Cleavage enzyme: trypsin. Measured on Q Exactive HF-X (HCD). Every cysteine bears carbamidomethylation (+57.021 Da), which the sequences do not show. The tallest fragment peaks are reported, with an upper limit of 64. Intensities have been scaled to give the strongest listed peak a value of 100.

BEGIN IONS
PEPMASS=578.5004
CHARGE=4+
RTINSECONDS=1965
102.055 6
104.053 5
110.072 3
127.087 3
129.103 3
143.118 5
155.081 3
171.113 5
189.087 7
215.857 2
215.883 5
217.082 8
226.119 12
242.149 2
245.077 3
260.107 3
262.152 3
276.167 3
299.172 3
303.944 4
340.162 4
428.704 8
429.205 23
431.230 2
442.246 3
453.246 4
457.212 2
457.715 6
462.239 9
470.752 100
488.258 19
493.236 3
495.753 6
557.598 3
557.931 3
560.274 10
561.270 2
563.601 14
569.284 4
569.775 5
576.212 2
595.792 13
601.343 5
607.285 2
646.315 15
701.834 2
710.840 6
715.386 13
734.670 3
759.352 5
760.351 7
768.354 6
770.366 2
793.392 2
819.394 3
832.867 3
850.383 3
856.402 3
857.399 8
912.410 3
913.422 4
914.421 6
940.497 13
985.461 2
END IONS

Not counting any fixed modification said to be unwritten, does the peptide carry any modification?
Yes, this peptide has deamidation on N8.

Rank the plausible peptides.
MQNDSAEN(+0.98)ETAEGEEKRESR (confidence 0.98)

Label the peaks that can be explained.
262.152 (y2); 495.753 (y8(2+)); 560.274 (y9(2+)); 595.792 (y10(2+)); 646.315 (y11(2+)); 710.840 (y12(2+)); 768.354 (y13(2+)); 832.867 (y14(2+)); 260.107 (b2); 576.212 (b5); 701.834 (y12-18(2+)); 759.352 (y13-18(2+)); 102.055 (E immonium); 104.053 (M immonium)

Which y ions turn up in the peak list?
y2, y8, y9, y10, y11, y12, y13 and y14.

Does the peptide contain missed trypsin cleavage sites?
2 missed, following K16 and R17.

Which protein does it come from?
Caldesmon 1 (Cald1, E9QA15), residues 137 to 156.

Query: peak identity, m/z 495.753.
m/z 495.753 is identified as y8(2+), representing the last 8 residues (GEEKRESR), charge 2+.